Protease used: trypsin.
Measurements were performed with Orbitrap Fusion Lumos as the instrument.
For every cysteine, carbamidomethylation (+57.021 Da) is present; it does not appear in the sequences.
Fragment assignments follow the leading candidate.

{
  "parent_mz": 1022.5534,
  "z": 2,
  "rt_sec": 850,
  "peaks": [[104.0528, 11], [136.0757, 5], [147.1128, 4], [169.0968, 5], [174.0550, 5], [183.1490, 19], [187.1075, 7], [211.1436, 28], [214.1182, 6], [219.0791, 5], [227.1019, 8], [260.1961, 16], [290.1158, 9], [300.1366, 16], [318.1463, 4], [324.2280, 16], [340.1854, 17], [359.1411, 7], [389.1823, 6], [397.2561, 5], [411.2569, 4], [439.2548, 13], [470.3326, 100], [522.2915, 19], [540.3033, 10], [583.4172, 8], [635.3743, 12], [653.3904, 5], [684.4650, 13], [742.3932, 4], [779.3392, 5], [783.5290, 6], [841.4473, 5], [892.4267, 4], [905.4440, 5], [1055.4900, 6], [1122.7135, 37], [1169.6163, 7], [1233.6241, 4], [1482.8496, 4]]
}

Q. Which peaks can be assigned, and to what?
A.
- 147.1128: y1 +K
- 260.1961: y2 +I
- 470.3326: y4 +PL
- 583.4172: y5 +I
- 684.4650: y6 +T
- 783.5290: y7 +V
- 1122.7135: y10 +PEL
- 187.1075: b2 +VS
- 318.1463: b3 +M
- 389.1823: b4 +A
- 169.0968: b2-H2O
- 300.1366: b3-H2O
- 183.1490: int IP-CO
- 211.1436: int IP
- 219.0791: int SM
- 227.1019: int PE
- 290.1158: int SMA
- 324.2280: int IPL
- 340.1854: int PEL
- 411.2569: int VTIP
- 439.2548: int PELV
- 540.3033: int PELVT
- 653.3904: int PELVTI
- 104.0528: immonium M

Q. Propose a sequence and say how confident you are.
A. {"VSMASSGSSQPELVTIPLIK": "99%"}

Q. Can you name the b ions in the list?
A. b2, b3 and b4.

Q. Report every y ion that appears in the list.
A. y1, y2, y4, y5, y6, y7 and y10.